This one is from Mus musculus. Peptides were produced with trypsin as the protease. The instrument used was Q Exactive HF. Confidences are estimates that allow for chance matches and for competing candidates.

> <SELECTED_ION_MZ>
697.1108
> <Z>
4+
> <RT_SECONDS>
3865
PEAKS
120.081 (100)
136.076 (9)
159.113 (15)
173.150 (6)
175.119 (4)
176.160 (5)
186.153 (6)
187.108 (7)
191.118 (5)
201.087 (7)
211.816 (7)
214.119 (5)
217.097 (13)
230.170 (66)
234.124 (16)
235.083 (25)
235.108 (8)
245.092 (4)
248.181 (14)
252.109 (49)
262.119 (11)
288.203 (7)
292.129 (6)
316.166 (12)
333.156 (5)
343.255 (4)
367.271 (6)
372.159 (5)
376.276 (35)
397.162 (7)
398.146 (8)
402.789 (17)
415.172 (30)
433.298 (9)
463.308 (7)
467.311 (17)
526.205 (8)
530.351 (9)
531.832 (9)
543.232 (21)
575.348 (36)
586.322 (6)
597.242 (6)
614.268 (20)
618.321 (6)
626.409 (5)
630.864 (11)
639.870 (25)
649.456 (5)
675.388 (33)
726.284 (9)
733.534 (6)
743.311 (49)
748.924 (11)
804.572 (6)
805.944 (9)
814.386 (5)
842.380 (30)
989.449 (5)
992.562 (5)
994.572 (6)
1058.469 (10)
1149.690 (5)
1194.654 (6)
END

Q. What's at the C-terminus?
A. The residue is lysine (K).

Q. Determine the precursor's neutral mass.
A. 2784.414 Da; that is (m/z − 1.00728) times 4.

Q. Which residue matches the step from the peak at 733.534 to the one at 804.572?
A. A residue mass of 71.037, that of alanine (A), matches the observed gap of 71.038.

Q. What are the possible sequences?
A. NHYQAEVFSVNFAESEEAK[+229.1629]K[+229.1629], probability 99%

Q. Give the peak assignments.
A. 376.276 y1, 733.534 y2, 367.271 y2++, 804.572 y3, 402.789 y3++, 467.311 y4++, 531.832 y5++, 1149.690 y6, 575.348 y6++, 639.870 y7++, 675.388 y8++, 748.924 y9++, 805.944 y10++, 252.109 b2, 415.172 b3, 543.232 b4, 614.268 b5, 743.311 b6, 372.159 b6++, 842.380 b7, 989.449 b8, 630.864 y7-H2O++, 235.083 b2-NH3, 397.162 b3-H2O, 398.146 b3-NH3, 526.205 b4-NH3, 597.242 b5-NH3, 726.284 b6-NH3, 1058.469 b9-H2O, 814.386 a7, 159.113 internal SV-CO, 187.108 internal SV, 201.087 internal AE, 214.119 internal VN, 217.097 internal FS-H2O, 234.124 internal NF-CO, 235.108 internal FS, 262.119 internal NF, 292.129 internal YQ, 333.156 internal NFA, 120.081 imm F, 136.076 imm Y, 230.170 tag ion